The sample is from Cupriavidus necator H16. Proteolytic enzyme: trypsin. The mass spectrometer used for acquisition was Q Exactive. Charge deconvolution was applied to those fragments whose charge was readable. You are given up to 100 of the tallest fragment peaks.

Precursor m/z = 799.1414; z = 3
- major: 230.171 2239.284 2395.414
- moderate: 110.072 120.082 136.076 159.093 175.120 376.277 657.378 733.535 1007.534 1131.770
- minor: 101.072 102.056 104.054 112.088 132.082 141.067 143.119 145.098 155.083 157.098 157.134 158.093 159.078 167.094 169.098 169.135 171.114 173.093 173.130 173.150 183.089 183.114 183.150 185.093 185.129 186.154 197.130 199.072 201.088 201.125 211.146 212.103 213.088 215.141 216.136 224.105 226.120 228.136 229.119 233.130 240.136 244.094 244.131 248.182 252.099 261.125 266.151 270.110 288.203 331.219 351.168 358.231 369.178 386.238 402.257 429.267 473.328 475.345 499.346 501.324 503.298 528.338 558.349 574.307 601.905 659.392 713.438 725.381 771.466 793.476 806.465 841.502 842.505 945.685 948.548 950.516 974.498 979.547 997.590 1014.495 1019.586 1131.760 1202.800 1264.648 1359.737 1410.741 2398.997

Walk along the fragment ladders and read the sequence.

The precursor's neutral mass is 2394.402 Da, given m/z 799.1414 and charge 3+.

y fragments, read from the C-terminus, starting with one water and one proton (19.018):
y1 376.277: +357.259 = K(+229.16)
y2 733.535: +357.258 = K(+229.16)
y4 945.685: +212.150 = a gap consistent with L/I + V
y5 1131.770: +186.085 = W
y6 1202.800: +71.030 = A
Gap from the last y ion to MH+: 1192.61 = unidentified residues

The b ladder begins at 1.007 (a proton) and is read from the N-terminus:
b1 331.219: +330.212 = T with the terminal +229.16
b2 402.257: +71.038 = A
b3 501.324: +99.067 = V
b4 558.349: +57.025 = G
b5 659.392: +101.043 = T
b6 806.465: +147.073 = F
b8 950.516: +144.051 = a gap consistent with G + S
b9 1007.534: +57.018 = G
b11 1264.648: +257.114 = a gap consistent with A + W, or E + Q

Joining the ladders at b 1007.534 and y 1202.800: 186.08 = W

Combined: [TMT6plex]-TAVGTF[gap 144.051]GWAW[gap 212.150]K[TMT6plex]K[TMT6plex]. These steps give only the mass of each gap.

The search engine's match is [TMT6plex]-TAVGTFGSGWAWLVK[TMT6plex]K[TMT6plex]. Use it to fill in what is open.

Gap 144.051 -> GS (144.053)
Gap 212.150 -> LV (212.152)
Whole peptide: calculated 2394.403 Da, measured 2394.402.

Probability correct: 99%
Peaks accounted for: {"immonium F": 120.08, "immonium W": 159.09, "internal-AVG": 228.14, "tag ion": 230.17, "b1": 331.22, "y1": 376.28, "b2": 402.26, "a3": 473.33, "b3": 501.32, "b4": 558.35, "y6++": 601.91, "b5": 659.39, "y2": 733.54, "prec-NH3+++": 793.48, "b6": 806.47, "y4": 945.69, "b8": 950.52, "a9": 979.55, "y14++": 997.59, "b9": 1007.53, "y5": 1131.77, "y6": 1202.80, "b11": 1264.65, "prec": 2395.41}